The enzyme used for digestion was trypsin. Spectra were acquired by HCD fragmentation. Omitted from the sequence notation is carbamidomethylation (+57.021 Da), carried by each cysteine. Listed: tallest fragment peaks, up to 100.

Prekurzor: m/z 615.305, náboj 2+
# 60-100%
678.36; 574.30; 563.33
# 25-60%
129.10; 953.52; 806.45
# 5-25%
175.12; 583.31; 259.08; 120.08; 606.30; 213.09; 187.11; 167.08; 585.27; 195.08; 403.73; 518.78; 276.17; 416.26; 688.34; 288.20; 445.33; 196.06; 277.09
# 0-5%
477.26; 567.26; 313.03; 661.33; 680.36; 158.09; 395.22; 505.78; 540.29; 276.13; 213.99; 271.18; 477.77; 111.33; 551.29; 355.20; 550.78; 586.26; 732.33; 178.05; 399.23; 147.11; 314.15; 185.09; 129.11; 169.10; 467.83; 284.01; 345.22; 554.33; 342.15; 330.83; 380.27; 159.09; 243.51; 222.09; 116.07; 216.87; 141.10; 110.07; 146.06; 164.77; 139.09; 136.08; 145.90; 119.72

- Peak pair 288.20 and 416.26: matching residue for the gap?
  With a residue mass of 128.06, glutamine (Q) matches the gap of 128.06.

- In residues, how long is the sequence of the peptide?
  The peptide has 9 residues.

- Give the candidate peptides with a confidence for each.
  EM[Oxidation]FKDFQLR, secure, 99%

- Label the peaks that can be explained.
  120.08: imm(F)
129.11: imm(R)
158.09: y1-NH3
175.12: y1
213.09: b2-CH4SO
259.08: b2-H2O
271.18: y2-NH3
276.13: int. FQ
276.17: int. FK
277.09: b2
288.20: y2
395.22: y6-NH3++
399.23: y3-NH3
403.73: y6++
416.26: y3
477.26: y7++
563.33: y4
583.31: precursor-CH4SO++
606.30: precursor-H2O++
661.33: y5-NH3
678.36: y5
806.45: y6
953.52: y7

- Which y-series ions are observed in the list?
  y1, y2, y3, y4, y5, y6 and y7.